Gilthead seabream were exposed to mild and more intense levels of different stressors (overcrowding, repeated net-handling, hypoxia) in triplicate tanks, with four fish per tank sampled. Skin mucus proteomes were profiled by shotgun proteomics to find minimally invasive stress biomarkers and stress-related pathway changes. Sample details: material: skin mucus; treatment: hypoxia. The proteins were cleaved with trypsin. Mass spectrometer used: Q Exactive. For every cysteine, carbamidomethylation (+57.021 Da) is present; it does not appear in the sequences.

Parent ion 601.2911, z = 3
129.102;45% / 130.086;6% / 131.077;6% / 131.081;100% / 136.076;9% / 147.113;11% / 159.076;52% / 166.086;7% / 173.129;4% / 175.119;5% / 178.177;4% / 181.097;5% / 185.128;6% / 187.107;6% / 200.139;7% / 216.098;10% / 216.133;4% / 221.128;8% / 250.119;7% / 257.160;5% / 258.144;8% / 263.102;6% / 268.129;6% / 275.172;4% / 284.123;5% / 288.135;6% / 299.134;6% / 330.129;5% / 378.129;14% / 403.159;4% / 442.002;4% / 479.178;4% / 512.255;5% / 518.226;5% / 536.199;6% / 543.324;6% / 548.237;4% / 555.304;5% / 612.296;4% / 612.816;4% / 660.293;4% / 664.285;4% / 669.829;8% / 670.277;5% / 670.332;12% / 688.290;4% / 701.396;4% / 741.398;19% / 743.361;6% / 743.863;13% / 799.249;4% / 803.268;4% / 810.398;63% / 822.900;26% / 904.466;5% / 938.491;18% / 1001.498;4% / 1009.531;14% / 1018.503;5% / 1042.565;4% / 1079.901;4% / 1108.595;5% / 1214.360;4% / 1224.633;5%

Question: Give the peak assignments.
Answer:
147.113,y1
275.172,y2
612.296,y5
810.398,y7
938.491,y8
1009.531,y9
1108.595,y10
669.829,y12^2
743.361,y13^2
159.076,b2
216.098,b3
129.102,y1-H2O
130.086,y1-NH3
257.160,y2-H2O
258.144,y2-NH3
299.134,b4-H2O
131.081,a2
200.139,int AK
263.102,int FD
330.129,int DDV
378.129,int FDD
479.178,int TFDD
136.076,immonium Y
670.332,y12^2 13C

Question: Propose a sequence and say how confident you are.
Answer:
#1 SAGTFDDVAKPTSSYQK | secure

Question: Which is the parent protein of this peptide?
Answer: Cortactin (CTTN, A0A671XRS5), residues 331 to 347.